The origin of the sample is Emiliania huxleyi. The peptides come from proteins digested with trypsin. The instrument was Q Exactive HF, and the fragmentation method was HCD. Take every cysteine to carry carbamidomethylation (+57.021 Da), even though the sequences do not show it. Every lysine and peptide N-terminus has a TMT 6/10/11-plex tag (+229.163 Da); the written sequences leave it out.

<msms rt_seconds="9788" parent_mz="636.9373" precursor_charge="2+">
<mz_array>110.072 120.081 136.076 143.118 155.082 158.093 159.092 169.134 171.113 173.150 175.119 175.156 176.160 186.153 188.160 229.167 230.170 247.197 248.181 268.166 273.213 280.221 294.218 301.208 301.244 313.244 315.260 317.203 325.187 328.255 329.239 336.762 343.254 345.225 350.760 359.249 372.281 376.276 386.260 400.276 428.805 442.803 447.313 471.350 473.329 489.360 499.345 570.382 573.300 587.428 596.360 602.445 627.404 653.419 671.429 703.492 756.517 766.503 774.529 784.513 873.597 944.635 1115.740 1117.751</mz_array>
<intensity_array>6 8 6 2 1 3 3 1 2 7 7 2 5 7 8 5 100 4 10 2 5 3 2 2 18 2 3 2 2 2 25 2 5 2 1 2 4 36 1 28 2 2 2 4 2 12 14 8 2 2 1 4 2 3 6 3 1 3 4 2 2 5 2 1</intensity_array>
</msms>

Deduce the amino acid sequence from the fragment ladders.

For the precursor at m/z 636.9373 in charge state 2+, the neutral mass is 1271.860 Da.

In the y series, reading runs from the C-terminus and begins at water plus a proton (19.018):
y1 376.276: +357.258 = K(+229.16)
y2 489.360: +113.084 = L/I
y3 602.445: +113.085 = L/I
y4 703.492: +101.047 = T
y5 774.529: +71.037 = A
y6 873.597: +99.068 = V
y7 944.635: +71.038 = A
From the end of the y ladder to the whole peptide (MH+): 328.23 = V with the terminal +229.16

For the b series, read from the N-terminus and start from a proton (1.007):
b1 329.239: +328.232 = V with the terminal +229.16
b2 400.276: +71.037 = A
b3 499.345: +99.069 = V
b4 570.382: +71.037 = A
b5 671.429: +101.047 = T
b6 784.513: +113.084 = L/I
Last b ion to MH+ minus water: 470.34 = a gap that fits K(+229.16) + L/I (order open)

The peptide in the match is VAVATLLK, at 1271.858 Da by calculation. Note that the steps do not separate L from I.

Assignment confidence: 99%
Assigned peaks:
143.118: int. AV-CO
171.113: int. AV
230.170: cleaved tag
301.244: a1
329.239: b1
359.249: y1-NH3
372.281: a2
376.276: y1
400.276: b2
471.350: a3
489.360: y2
499.345: b3
570.382: b4
602.445: y3
653.419: b5-H2O
671.429: b5
703.492: y4
756.517: y5-H2O
766.503: b6-H2O
774.529: y5
784.513: b6
873.597: y6
944.635: y7